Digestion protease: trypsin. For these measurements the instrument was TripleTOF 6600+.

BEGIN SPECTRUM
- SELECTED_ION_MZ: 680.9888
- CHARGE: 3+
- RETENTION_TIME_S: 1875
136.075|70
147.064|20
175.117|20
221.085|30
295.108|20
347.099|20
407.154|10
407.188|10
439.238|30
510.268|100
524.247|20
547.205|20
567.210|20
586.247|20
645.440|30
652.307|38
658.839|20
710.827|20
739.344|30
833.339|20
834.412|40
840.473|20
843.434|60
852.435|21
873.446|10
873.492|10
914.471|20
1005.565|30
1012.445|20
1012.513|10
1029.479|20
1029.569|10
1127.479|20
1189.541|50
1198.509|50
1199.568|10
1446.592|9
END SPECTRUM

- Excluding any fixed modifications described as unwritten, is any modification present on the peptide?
  Yes. To be listed: carbamidomethylation on C9.

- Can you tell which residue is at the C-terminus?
  Arginine, R.

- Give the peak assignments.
  175.117 (y1), 439.238 (y3), 510.268 (y4), 843.434 (y7), 914.471 (y8), 1189.541 (y10), 524.247 (b5), 652.307 (b6), 739.344 (b7), 852.435 (b8), 1012.445 (b9), 1127.479 (b10), 1198.509 (b11), 834.412 (b8-H2O), 347.099 (C[Carbamidomethyl]DA internal), 407.154 (DAYG internal), 136.075 (imm Y)

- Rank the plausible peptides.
  1) FTGAFQSIC[Carbamidomethyl]DAYGIATYR, probability 99%

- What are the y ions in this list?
  y1, y3, y4, y7, y8 and y10.

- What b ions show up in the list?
  b5, b6, b7, b8, b9, b10 and b11.

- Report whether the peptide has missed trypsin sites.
  No, none.

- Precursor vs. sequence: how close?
  The error is +1.7 ppm, given a calculated m/z of 680.9876.